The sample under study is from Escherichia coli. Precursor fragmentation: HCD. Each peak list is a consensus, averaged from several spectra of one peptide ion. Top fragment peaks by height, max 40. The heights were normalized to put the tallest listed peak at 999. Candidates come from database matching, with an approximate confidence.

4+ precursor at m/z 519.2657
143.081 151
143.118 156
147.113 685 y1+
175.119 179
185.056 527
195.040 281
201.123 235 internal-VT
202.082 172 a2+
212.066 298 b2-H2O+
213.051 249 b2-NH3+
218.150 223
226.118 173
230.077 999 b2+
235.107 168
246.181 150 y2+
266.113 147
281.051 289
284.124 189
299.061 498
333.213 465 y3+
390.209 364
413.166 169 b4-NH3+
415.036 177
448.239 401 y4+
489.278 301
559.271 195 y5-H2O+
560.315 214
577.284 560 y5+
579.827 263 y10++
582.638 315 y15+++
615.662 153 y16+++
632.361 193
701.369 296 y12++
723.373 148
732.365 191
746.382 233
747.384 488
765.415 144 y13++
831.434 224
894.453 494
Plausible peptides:
- DNVTDKNELRQALEDSVK [secure]
Modifications: none; Monoisotopic mass: 2073.0338 Da; Share of listed intensity explained: 49%; Protein: Asparagine synthetase B [glutamine-hydrolyzing] (asnB, P22106); Location: 204-221; Residues the ladder does not order: D1-N2, T4-D5, N7-E8, L9-L13